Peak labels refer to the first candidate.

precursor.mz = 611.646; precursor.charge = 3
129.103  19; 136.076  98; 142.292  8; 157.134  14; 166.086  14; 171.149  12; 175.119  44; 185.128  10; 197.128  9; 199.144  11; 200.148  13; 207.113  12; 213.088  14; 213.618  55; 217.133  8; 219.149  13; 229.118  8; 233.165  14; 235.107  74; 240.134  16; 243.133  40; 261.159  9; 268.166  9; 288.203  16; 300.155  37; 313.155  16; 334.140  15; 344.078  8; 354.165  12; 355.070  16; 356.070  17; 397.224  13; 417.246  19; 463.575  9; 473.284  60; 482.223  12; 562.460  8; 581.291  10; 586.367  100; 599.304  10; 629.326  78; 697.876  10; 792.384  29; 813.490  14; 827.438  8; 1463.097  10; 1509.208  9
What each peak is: Y immonium (136.076); y5 (629.326); y1 (175.119); y6 (792.384); y3 (417.246); y2 (288.203); b4-H2O (482.223); b3-NH3 (354.165); b5 (599.304); b5-H2O (581.291)
Leading candidate: QELEVLESIYPDELR
Reliability: highly likely
Elemental formula: C81H129N19O29
Calculated mass: 1831.9204 Da
Bond coverage: 6 of 14
From protein: Protein GIR2 (GIR2, Q03768)
Location: 9-23
Species: Saccharomyces cerevisiae
Neutral mass: 1831.916 Da

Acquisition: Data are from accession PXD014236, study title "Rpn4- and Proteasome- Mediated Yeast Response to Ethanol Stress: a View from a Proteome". The material is from Saccharomyces cerevisiae. Conditions of this sample: medium: YPD. The peptides come from proteins digested with trypsin. Instrument used: Q Exactive HF.